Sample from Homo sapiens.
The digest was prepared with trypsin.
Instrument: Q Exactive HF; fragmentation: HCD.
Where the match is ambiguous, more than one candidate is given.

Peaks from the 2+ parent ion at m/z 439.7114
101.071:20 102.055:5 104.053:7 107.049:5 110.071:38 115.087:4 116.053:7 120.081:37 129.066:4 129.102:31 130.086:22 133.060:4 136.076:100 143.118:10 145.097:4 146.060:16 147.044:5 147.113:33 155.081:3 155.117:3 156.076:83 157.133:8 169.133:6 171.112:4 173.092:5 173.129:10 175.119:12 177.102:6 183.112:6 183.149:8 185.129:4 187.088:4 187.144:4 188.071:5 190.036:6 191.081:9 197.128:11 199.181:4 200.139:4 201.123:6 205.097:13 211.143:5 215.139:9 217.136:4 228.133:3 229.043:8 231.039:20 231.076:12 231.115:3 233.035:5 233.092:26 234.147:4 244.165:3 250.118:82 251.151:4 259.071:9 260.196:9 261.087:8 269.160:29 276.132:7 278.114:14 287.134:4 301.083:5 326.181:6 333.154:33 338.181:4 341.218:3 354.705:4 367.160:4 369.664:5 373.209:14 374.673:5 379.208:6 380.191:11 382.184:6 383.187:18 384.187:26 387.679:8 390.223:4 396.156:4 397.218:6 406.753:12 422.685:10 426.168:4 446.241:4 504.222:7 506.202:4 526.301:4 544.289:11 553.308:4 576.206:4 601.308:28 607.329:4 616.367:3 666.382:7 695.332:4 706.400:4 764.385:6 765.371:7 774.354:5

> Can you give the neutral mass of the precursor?
Multiplying (m/z − 1.00728) by 2 gives a neutral mass of 877.408 Da.

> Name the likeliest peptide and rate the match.
  NYGFQIH (confidence 99%)

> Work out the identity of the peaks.
Imm-Q 101.071
Imm-H 110.071
Imm-F 120.081
Imm-Y 136.076
y1 156.076
a2 250.118
y2-H2O 251.151
b2-NH3 261.087
y2 269.160
b2 278.114
internal GFQ 333.154
y3-H2O 379.208
y3-NH3 380.191
y3 397.218
internal GFQI 446.241
y4 544.289
y5 601.308

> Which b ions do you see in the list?
b2.

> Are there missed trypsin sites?
No.